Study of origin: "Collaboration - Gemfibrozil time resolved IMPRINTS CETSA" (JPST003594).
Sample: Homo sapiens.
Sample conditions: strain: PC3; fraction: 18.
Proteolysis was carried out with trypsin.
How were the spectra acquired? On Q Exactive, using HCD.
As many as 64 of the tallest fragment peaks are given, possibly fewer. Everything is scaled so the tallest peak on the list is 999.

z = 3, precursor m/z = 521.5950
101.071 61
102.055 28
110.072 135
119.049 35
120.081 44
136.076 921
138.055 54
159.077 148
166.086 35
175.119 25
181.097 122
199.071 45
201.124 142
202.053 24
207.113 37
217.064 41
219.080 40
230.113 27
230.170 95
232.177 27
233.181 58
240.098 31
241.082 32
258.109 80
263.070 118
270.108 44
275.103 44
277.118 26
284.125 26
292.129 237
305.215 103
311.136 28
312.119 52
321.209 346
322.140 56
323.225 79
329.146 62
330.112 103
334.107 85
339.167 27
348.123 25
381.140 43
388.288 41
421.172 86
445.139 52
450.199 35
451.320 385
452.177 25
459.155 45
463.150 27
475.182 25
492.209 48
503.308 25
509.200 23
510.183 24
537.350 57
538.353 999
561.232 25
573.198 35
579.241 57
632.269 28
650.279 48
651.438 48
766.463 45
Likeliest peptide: SAYQEAM[Oxidation]DISK[TMTpro] [very high]
Mass error: +0.8 ppm
Share of listed intensity explained: 69%
Taxon: Homo sapiens
Observed mass: 1561.763 Da
Stretches of unproven order: S1-A2
Fragment matches: imm. Q 101.071, imm. E 102.055, imm. Y 136.076, b2 159.077, int(IS) 201.124, int(AM[Oxidation]) 219.080, int(QE-28) 230.113, int(QE-18) 240.098, int(QE) 258.109, int(M[Oxidation]D) 263.070, int(YQ) 292.129, intact tag 305.215, int(QEA-18) 311.136, b3 322.140, int(QEA) 329.146, int(EAM[Oxidation]-18) 330.112, int(AM[Oxidation]D) 334.107, int(EAM[Oxidation]) 348.123, int(YQE) 421.172, b4 450.199, y1 451.320, int(EAM[Oxidation]D) 463.150, int(AYQE) 492.209, y2 538.353, b5-18 561.232, b5 579.241, b6-18 632.269, b6 650.279, y3 651.438, y4 766.463